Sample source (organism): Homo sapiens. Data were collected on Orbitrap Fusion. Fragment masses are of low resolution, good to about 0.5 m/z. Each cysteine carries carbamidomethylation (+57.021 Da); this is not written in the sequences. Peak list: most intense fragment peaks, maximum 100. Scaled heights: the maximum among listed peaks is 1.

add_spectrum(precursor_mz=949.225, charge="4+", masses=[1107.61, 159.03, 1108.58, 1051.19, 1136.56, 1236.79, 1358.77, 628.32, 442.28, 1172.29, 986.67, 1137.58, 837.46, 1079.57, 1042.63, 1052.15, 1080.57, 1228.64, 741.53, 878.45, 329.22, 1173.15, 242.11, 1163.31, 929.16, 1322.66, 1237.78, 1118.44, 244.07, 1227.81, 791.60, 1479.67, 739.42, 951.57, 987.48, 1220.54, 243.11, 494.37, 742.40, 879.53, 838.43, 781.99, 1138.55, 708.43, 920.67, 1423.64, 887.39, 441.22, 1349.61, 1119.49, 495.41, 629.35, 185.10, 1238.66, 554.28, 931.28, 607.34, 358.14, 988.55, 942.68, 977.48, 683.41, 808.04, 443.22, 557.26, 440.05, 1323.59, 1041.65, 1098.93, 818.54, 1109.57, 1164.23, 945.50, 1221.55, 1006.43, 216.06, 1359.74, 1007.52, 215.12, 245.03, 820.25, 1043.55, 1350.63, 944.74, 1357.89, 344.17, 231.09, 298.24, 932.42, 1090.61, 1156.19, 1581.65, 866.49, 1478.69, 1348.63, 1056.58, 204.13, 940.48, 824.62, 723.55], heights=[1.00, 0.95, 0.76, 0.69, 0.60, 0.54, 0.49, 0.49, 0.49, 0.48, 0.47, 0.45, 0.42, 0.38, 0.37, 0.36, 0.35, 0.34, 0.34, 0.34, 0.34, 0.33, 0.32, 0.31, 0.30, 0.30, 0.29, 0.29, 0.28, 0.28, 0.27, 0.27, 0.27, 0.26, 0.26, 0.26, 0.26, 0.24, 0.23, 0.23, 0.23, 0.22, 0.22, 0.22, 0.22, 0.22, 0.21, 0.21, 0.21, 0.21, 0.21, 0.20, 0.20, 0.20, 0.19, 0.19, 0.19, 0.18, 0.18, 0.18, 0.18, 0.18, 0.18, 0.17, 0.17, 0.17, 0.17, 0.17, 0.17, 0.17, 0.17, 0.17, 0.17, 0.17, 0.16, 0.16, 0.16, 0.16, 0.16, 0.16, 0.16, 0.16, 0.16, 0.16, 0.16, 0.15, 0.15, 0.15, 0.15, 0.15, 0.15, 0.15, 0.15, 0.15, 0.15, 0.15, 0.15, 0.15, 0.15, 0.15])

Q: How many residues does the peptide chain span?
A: 32 residues in total.

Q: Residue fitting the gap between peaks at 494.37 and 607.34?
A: A residue mass of 113.08, that of leucine or isoleucine (L/I), matches the observed gap of 112.97.

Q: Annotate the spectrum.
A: 159.03 (imm W), 242.11 (y(2)), 329.22 (y(3)), 442.28 (y(4)), 443.22 (y(4) isotope), 494.37 (b(4)), 554.28 (y(10)(2+)), 557.26 (y(5)), 607.34 (b(5)), 628.32 (y(6)), 629.35 (y(6) isotope), 708.43 (b(6)), 741.53 (y(7)), 781.99 (y(20)(3+) or b(13)-H2O(2+)), 837.46 (b(7)), 838.43 (b(7) isotope), 878.45 (y(8)), 879.53 (y(8) isotope), 929.16 (y(16)(2+)), 944.74 (prec-H2O(4+)), 986.67 (y(17)(2+)), 1006.43 (y(9)), 1051.19 (y(18)(2+)), 1079.57 (b(9)), 1107.61 (y(10)), 1108.58 (y(10) isotope), 1136.56 (b(10)), 1137.58 (b(10) isotope), 1172.29 (y(20)(2+)), 1236.79 (y(21)(2+)), 1322.66 (b(11)), 1323.59 (b(11) isotope), 1348.63 (y(12)), 1479.67 (y(25)(2+))

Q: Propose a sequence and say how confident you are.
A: K[Label:13C(6)15N(2)]IEDLTELEGWEELEDNEK[Label:13C(6)15N(2)]EQITQHIADLSSK[Label:13C(6)15N(2)]
Confidence: 99%

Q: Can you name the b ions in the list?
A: b4, b5, b6, b7, b9, b10 and b11.

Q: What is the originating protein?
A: DNA ligase 3 (LIG3, P49916), residues 156 to 187.

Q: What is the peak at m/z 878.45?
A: The peak at m/z 878.45 comes from y(8), that is, the last 8 residues (HIADLSSK), charge 1+.

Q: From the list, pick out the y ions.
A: y2, y3, y4, y5, y6, y7, y8, y9, y10, y12, y16, y17, y18, y20, y21 and y25.